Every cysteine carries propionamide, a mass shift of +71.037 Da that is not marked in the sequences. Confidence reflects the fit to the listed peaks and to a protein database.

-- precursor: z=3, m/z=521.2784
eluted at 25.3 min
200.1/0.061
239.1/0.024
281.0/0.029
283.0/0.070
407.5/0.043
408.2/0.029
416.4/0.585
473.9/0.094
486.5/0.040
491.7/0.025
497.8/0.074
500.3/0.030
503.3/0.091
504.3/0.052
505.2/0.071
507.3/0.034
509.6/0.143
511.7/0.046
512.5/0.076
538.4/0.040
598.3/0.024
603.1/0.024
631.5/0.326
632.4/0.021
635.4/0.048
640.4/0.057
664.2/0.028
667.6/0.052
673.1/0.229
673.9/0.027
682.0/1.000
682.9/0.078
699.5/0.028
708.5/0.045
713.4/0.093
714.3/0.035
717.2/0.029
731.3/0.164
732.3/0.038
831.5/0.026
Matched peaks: 200.1 is b2 | 408.2 is y3 | 416.4 is y7 2+ | 473.9 is y8 2+ | 507.3 is y4 | 538.4 is y9 2+ | 598.3 is b6-H2O | 603.1 is y10 2+ | 631.5 is y11 2+ | 635.4 is y5 | 673.1 is y12-H2O 2+ | 682.0 is y12 2+ | 708.5 is b13 2+ | 713.4 is b7-H2O | 731.3 is b7 | 732.3 is b7 13C | 831.5 is y7
Top hit: AKTGEEDPVKVFNK - 0.99
PTMs: none
Formula: C69H112N18O23
Precursor mass error: -0.9 ppm
Share of listed intensity explained: 71%
Bond coverage: 10 of 13
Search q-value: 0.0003
Neutral mass: 1560.813 Da

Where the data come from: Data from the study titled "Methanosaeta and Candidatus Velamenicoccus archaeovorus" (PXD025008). Recorded for this sample: run type: fraction series; organism: Methanosaeta and Candidatus Velamenicoccus archaeovorus (enrichment culture); material: cells; medium: methanogenic medium with limonene as carbon source; extract: 10 000 S pellet (10kS cells); fraction: gel slice 10. The enzyme used for digestion was trypsin. Acquisition details: instrument LTQ Orbitrap Velos, fragmentation CID. Fragment m/z values are accurate only to about 0.5.